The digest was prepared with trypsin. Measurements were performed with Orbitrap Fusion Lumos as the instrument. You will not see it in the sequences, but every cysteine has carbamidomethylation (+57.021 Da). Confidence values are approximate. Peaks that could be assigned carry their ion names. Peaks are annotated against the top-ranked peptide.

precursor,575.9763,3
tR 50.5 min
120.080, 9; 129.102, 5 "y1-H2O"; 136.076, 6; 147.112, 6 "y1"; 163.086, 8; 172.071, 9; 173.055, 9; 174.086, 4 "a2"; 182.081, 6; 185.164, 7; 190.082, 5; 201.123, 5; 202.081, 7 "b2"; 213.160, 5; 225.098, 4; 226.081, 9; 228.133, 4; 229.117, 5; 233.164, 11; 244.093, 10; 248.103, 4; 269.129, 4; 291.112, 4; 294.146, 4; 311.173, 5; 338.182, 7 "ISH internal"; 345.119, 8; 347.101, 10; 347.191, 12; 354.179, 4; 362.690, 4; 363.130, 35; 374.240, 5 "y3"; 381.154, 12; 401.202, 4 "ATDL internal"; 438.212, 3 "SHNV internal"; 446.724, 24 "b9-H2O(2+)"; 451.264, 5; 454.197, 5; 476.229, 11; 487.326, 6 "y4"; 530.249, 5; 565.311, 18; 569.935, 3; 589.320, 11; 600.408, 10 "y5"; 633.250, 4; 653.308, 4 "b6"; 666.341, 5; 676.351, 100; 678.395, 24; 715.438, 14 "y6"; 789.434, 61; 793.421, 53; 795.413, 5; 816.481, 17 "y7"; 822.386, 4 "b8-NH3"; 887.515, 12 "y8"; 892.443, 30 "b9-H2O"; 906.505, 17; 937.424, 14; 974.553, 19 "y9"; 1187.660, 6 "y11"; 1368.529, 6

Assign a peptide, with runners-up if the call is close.
NSISHNVSATDLLNIK (prob. 0.99)

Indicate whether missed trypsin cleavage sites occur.
There are none.